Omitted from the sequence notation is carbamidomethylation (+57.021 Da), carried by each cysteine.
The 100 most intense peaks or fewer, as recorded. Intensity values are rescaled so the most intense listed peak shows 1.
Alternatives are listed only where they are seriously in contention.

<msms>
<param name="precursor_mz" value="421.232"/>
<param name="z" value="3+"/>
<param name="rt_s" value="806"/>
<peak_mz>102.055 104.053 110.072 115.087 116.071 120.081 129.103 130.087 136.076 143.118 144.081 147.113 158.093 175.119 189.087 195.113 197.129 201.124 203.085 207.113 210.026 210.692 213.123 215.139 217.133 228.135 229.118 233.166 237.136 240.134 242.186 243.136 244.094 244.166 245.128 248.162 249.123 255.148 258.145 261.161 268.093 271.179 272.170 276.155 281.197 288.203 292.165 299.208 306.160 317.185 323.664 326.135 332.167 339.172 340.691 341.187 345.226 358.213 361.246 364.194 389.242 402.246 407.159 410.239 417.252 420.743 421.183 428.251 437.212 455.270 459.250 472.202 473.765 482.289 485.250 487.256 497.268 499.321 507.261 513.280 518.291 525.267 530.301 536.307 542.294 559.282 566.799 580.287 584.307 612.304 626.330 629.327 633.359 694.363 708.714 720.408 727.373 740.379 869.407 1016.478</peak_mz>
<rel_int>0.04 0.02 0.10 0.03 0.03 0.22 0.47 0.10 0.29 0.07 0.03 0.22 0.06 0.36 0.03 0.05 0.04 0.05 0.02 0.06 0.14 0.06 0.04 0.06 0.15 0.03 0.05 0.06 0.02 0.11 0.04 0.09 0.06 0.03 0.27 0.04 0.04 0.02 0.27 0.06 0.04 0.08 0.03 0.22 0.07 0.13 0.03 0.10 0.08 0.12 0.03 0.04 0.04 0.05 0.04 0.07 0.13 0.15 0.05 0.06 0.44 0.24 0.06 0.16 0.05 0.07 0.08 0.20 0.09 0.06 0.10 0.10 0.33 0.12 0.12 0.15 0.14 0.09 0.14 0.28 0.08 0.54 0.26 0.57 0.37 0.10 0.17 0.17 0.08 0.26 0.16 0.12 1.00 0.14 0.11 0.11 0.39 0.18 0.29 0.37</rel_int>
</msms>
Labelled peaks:
| m/z | ion |
|---|---|
| 147.113 | y1 |
| 276.155 | y2 |
| 389.242 | y3 |
| 536.307 | y4 |
| 633.359 | y5 |
| 317.185 | y5²⁺ |
| 299.208 | b3 |
| 428.251 | b4 |
| 542.294 | b5 |
| 629.327 | b6 |
| 129.103 | y1-H2O |
| 130.087 | y1-NH3 |
| 258.145 | y2-H2O |
| 281.197 | b3-H2O |
| 410.239 | b4-H2O |
| 525.267 | b5-NH3 |
| 612.304 | b6-NH3 |
| 306.160 | b6-H2O²⁺ |
| 358.213 | internal PFL |
| 487.256 | internal PFLE |
| 102.055 | imm. E |
| 120.081 | imm. F |
Sequence: KAVENSPFLEK
How sure: near certain
PTMs: none | Chemical formula: C57H92N14O18 | Calculated mass: 1260.6714 Da | Matched intensity: 42% | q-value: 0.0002

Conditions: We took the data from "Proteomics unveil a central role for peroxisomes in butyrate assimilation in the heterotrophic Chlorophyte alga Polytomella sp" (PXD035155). Organism of origin: Polytomella sp. SAG 198.80. Digestion of the proteins employed trypsin. The instrument was Q Exactive HF.